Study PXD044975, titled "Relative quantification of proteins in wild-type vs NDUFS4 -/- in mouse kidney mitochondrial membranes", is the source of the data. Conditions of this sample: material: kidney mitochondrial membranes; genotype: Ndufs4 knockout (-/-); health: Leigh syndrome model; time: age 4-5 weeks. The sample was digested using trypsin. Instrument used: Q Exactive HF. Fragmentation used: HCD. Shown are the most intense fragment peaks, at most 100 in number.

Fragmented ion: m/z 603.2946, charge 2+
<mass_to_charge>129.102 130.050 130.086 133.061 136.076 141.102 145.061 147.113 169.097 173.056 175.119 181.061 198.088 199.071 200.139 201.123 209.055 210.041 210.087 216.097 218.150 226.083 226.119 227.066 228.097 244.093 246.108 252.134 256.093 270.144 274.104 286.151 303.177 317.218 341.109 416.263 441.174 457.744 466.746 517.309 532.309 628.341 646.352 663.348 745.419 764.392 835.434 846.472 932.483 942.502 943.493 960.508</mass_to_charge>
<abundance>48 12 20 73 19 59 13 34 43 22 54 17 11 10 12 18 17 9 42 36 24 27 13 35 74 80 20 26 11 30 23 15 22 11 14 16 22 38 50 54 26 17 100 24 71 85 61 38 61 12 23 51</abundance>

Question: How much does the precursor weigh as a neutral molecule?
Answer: The calculation (m/z − 1.00728) × 2 returns 1204.575 Da.

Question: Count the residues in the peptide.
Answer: It has 12 residues.

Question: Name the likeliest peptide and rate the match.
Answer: DGTPATMSQVAK (99%)

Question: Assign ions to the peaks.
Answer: y7 764.392 | y9 932.483 | y8 835.434 | y9++ 466.746 | y1-H2O 129.102 | y9-H2O++ 457.744 | y1 147.113 | internal TPA 270.144 | y5 532.309 | internal TPA-H2O 252.134 | y6 663.348 | y2 218.150 | b3 274.104 | b2 173.056 | y1-NH3 130.086 | a3 246.108 | y2-NH3 201.123 | a2 145.061 | y2-H2O 200.139 | y3 317.218 | b3-H2O 256.093

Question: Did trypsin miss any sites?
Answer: No, none.

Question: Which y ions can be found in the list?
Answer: y1, y2, y3, y5, y6, y7, y8 and y9.

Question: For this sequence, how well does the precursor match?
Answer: We calculate m/z 603.2952, so the error is -0.9 ppm.

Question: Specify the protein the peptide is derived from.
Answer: Cytochrome c1, heme protein, mitochondrial (Cyc1, Q9D0M3), residues 257 to 268.